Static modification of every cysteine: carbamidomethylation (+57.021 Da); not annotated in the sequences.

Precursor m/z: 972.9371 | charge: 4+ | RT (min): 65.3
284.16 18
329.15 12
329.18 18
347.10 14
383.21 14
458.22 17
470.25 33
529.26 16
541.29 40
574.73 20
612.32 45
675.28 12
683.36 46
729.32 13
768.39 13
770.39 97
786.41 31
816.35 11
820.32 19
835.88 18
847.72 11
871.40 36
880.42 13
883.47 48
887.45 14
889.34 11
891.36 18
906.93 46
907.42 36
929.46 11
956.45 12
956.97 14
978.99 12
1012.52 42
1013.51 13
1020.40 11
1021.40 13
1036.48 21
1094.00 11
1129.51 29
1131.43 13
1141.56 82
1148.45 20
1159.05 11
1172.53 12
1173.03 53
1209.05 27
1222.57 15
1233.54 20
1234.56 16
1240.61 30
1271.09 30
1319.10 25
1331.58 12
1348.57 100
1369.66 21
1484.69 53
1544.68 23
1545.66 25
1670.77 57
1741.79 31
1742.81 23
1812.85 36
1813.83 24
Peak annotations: y3+ +HAR 383.21; y4+ +S 470.25; y5+ +A 541.29; y6+ +A 612.32; y7+ +A 683.36; y8+ +S 770.39; y9+ +L 883.47; y10+ +E 1012.52; y11+ +E 1141.56; y12+ +V 1240.61; y13+ +E 1369.66; y14+ +D 1484.69; y15+ +W 1670.77; y15++ 835.88; y16+ +A 1741.79; y16++ 871.40; y17+ +A 1812.85; y17++ 906.93; y18++ +V 956.45; y19++ +C 1036.48; y21++ +GE 1129.51; y22++ +S 1173.03; y23++ +V 1222.57; y24++ +P 1271.09; y24+++ 847.72; b3+ +SIQ 329.18; b4+ +E 458.22; b5+ +A 529.26; b7+ +KE 786.41; b8+ +T 887.45; b11+ +CAD 1233.54; b12+ +D 1348.57; b14+ +PV 1544.68; b15++ +S 816.35; b7-H2O+ 768.39; int. PVS 284.16; int. QEA 329.15; int. CAD 347.10
Proposed sequence: SIQEAKETCADDPVSGECVAAWDEVEELSAAASHAR, confident
Modifications: only the fixed ones | Chemical formula: C160H250N46O63S2 | Precursor error: -0.5 ppm | Explained intensity: 74% | Bond coverage: 27 of 35 | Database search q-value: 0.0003 | Order not fixed by the main ion series: S1-Q3, K6-E7, C9-D11, G16-E17, H34-R36

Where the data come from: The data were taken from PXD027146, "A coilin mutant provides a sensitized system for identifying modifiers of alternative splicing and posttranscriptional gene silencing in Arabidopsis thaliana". The sample originates from Arabidopsis thaliana. Conditions of this sample: strain: Col-0; material: seedlings; time: 2 weeks old. Proteins were digested with trypsin. Recorded with HCD fragmentation (instrument: Q Exactive).